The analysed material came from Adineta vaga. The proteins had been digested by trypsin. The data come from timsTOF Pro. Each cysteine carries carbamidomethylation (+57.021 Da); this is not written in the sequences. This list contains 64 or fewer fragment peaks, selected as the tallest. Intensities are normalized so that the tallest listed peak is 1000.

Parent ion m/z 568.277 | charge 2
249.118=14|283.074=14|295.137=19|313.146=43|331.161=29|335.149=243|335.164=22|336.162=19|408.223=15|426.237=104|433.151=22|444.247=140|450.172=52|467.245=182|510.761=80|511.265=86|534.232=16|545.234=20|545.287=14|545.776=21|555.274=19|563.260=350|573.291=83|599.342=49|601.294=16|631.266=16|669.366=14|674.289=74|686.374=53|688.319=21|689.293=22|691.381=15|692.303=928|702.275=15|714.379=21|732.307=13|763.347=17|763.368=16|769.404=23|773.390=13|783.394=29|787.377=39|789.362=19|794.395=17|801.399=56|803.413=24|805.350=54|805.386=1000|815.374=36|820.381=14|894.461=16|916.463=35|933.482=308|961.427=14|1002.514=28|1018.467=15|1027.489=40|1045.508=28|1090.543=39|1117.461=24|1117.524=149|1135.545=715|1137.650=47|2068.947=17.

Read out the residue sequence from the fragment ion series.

For the precursor at m/z 568.277 in charge state 2+, the neutral mass is 1134.539 Da.

y series, read from the C-terminus, starting from water plus a proton (19.018):
y2 335.149: +316.131 = possibly C(+57.02) + R (order not shown)
y3 450.172: +115.023 = D
y4 563.260: +113.088 = L/I
y5 692.303: +129.043 = E
y6 805.386: +113.083 = L/I
y7 933.482: +128.096 = K
Step from the last y ion to MH+: 202.06 = possibly A + M, or D + S (order not shown)

Reading the b ions from the N-terminus, with a proton (1.007) as the start:
b 331.161: +330.154 = a gap, not read here
b 444.247: +113.086 = L/I
b 573.291: +129.044 = E
b 686.374: +113.083 = L/I
b 801.399: +115.025 = D
b 961.427: +160.028 = C(+57.02)
Last b -> MH+ - H2O (whole peptide): 156.11 = R

From these steps alone: {202.06}KLELDCR. L = Leu or Ile.

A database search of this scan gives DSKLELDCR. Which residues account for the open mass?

DS weighs 202.059, for the gap of 202.06.
Total: 1134.534 Da calculated, 1134.539 Da from the precursor.

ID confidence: high
Fragment matches:
335.149	y2
450.172	y3
563.260	y4
692.303	y5
805.386	y6
933.482	y7
467.245	y7^2
510.761	y8^2
331.161	b3
444.247	b4
573.291	b5
686.374	b6
801.399	b7
961.427	b8
433.151	y3-NH3
674.289	y5-H2O
787.377	y6-H2O
916.463	y7-NH3
426.237	b4-H2O
555.274	b5-H2O
783.394	b7-H2O
1135.545	parent
511.265	y8^2 13C